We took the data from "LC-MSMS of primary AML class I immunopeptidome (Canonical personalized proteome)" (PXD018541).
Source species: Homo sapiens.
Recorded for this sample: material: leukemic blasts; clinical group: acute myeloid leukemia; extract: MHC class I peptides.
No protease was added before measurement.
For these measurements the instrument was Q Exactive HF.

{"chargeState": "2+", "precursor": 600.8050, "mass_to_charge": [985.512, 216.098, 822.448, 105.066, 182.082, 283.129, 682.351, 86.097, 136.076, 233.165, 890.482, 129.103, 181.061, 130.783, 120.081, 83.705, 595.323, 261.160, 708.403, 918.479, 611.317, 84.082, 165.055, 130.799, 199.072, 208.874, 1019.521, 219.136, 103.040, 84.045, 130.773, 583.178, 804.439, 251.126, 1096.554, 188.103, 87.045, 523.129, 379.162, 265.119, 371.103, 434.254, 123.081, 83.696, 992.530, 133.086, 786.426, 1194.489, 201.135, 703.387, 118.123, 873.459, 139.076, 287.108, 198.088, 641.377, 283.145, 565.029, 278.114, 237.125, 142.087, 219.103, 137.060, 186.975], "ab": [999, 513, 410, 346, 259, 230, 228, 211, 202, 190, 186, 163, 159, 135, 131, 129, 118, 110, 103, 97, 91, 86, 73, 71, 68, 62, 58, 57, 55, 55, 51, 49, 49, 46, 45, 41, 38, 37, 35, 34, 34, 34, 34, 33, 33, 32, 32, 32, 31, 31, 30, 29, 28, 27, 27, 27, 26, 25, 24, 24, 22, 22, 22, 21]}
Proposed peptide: SQYNIRGVTY, firm
PTMs: none
Calculated monoisotopic mass: 1199.5935 Da
Bond coverage: 6 of 9
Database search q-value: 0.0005
Protein's organism: Homo sapiens
Stretches of unproven order: S1-Q2, R6-V8
Assigned peaks: 182.082 [y1+]; 283.129 [y2+]; 595.323 [y5+]; 708.403 [y6+]; 822.448 [y7+]; 985.512 [y8+]; 216.098 [b2+]; 379.162 [b3+]; 918.479 [b8+]; 1019.521 [b9+]; 265.119 [y2-H2O+]; 804.439 [y7-H2O+]; 198.088 [b2-H2O+]; 199.072 [b2-NH3+]; 188.103 [a2+]; 890.482 [a8+]; 278.114 [int YN]; 84.045 [immonium Q-NH3]; 86.097 [immonium L/I]; 136.076 [immonium Y]